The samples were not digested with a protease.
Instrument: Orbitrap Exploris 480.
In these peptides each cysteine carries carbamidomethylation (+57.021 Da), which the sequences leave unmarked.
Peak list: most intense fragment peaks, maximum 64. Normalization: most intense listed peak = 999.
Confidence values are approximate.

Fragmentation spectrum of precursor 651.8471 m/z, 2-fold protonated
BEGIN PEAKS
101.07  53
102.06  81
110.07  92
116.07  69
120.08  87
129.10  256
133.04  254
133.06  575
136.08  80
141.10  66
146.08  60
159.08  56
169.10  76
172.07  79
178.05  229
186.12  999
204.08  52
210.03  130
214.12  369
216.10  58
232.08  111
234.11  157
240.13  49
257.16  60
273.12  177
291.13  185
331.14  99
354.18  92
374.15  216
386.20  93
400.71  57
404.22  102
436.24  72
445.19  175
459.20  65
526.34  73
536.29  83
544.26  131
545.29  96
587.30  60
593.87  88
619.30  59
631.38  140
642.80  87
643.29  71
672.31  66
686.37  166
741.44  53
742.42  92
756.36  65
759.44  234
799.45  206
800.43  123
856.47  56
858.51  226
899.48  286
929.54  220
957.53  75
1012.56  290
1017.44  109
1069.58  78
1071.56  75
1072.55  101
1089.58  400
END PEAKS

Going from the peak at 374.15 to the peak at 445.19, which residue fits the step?
The spacing comes out at 71.04. That corresponds to alanine (A), residue mass 71.04.

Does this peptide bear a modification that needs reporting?
No.

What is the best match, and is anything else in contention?
NVCAVQKVIGTN
Confidence: secure, 99%
Also possible: none close

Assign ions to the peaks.
101.07 is imm Q, 133.04 is imm C(cam), 133.06 is y1, 159.08 is internal GT, 186.12 is a2, 204.08 is internal CA-CO, 214.12 is b2, 216.10 is y2-H2O, 232.08 is internal CA, 234.11 is y2, 257.16 is internal QK, 273.12 is y3-H2O, 291.13 is y3, 331.14 is internal VCA, 374.15 is b3, 386.20 is y4-H2O, 400.71 is b7^2, 404.22 is y4, 445.19 is b4, 459.20 is internal CAVQ, 536.29 is y10-H2O^2, 544.26 is b5, 545.29 is y10^2, 631.38 is y6, 672.31 is b6, 759.44 is y7, 858.51 is y8, 899.48 is b8, 929.54 is y9, 1012.56 is b9, 1069.58 is b10, 1071.56 is y10-H2O, 1072.55 is y10-NH3, 1089.58 is y10

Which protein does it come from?
Transforming growth factor-beta-induced protein ig-h3 (TGFBI, Q15582), residues 47 to 58.